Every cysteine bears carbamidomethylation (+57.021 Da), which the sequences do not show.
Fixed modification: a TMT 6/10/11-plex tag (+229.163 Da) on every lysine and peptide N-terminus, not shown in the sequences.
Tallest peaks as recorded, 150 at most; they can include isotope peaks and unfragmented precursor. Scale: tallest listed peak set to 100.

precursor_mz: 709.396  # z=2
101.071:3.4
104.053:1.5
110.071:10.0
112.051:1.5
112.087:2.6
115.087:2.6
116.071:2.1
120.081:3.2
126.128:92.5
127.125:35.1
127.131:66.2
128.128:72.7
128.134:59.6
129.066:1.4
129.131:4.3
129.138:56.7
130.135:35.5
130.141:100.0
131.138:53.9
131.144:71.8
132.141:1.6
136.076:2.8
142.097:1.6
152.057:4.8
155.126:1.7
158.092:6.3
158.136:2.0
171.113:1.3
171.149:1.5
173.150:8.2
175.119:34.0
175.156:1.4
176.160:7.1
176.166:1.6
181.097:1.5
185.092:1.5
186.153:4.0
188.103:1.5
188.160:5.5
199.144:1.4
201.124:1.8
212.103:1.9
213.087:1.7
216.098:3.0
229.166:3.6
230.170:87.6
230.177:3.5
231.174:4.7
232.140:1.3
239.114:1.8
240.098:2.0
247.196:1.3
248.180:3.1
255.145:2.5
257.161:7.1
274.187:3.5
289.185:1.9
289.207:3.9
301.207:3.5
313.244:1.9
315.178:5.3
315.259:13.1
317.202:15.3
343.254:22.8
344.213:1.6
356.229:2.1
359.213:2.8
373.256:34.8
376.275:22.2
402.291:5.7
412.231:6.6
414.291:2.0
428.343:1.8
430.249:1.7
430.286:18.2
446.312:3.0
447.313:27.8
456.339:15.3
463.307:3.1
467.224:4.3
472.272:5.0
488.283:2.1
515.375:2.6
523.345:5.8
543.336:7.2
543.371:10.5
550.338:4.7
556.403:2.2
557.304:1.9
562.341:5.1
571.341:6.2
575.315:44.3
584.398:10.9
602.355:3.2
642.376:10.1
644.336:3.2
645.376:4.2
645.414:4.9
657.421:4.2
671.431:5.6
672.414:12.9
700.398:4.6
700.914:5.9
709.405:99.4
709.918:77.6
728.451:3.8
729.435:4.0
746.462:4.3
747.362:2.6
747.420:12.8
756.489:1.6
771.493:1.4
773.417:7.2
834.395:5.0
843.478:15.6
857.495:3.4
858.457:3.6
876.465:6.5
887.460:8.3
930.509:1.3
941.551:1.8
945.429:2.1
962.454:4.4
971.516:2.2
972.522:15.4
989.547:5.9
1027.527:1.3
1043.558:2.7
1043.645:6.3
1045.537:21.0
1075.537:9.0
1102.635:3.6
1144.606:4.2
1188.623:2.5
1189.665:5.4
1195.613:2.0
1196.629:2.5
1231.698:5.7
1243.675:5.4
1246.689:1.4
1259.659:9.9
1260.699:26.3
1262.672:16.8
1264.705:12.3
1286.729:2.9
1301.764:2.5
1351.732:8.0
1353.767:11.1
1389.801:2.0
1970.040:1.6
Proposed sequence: LLQSGN(+0.98)SDVVR - 99%
Chemical formula: C57[13C]4H105N16[15N]O21
Monoisotopic mass: 1416.7775 Da
Share of listed intensity explained: 59%
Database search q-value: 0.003
Taxon: Homo sapiens
Stretches of unproven order: none
Fragment matches: 130.141: tag reporter, 126.128: tag reporter, 230.170: tag ion, 128.128: tag reporter, 131.144: tag reporter, 127.131: tag reporter, 128.134: tag reporter, 129.138: tag reporter, 131.138: tag reporter, 575.315: y5, 130.135: tag reporter, 127.125: tag reporter, 373.256: y3, 175.119: y1, 343.254: b1, 1045.537: b8, 843.478: b6, 456.339: b2, 315.259: a1, 584.398: b3, 1075.537: y10, 257.161: y2-NH3, 158.092: y1-NH3, 671.431: b4, 1243.675: b10, 834.395: y8, 231.174: tag ion iso1, 700.398: p-H2O^2, 962.454: y9, 129.131: tag reporter, 1144.606: b9, 728.451: b5, 274.187: y2, 101.071: immonium Q, 747.362: y7, 112.087: immonium R-NH3, 556.403: a3, 945.429: y9-NH3, 356.229: y3-NH3, 488.283: y4, 557.304: y5-H2O, 428.343: a2, 132.141: tag reporter iso1, 930.509: b7, 1027.527: b8-H2O

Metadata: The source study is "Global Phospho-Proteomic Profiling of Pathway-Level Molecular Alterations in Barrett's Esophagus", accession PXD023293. Organism of origin: Homo sapiens. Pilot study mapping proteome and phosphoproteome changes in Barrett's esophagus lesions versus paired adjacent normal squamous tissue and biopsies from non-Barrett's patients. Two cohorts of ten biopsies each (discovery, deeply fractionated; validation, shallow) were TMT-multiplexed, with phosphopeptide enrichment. Sample details: material: esophageal biopsy; multiplexed: Barrett's esophagus, paired adjacent normal and non-Barrett's control biopsies. Enzyme: trypsin. Run on Q Exactive HF-X. Where isotope peaks gave a fragment's charge, it was converted to its singly charged m/z.